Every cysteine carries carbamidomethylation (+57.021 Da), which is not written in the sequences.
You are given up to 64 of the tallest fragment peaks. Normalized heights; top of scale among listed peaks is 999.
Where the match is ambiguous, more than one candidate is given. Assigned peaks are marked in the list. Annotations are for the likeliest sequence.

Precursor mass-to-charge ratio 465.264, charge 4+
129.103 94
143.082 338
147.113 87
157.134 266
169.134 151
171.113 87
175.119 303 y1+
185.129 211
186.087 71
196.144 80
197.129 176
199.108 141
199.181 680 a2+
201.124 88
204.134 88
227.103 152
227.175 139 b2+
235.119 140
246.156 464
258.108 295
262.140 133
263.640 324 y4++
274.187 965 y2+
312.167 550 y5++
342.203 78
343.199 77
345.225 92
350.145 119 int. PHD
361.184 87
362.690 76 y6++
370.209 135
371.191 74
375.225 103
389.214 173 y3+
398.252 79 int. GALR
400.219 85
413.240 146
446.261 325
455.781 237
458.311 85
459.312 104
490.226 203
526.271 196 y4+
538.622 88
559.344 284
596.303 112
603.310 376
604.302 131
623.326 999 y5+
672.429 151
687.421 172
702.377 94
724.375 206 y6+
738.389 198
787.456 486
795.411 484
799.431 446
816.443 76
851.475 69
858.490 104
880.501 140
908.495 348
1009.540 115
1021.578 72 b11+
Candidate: ILGALRPAGDGLTPHDVR, 90%
Calculated mass: 1857.0221 Da; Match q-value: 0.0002; From protein: aspartate-semialdehyde dehydrogenase (asd, Q1D7W5); Residues: 221-238; Organism: Myxococcus xanthus; Measured neutral mass: 1857.027 Da
Apparently also in the isolation window: AADLIALDK (2+, m/z 465.27): b2+ 143.082, y1+ 147.113, b3+ 258.108, y2+ 262.140, b4+ 371.191, y3+ 375.225, y4+ 446.261, y5+ 559.344, y6+ 672.429, y7+ 787.456, y8+ 858.490

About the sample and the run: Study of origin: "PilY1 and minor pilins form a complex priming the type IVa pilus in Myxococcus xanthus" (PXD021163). The biological material was derived from Myxococcus xanthus DK 1622. Sample details: strain: DK1622 derivative. Proteins were subjected to digestion with trypsin. Source instrument: Q Exactive.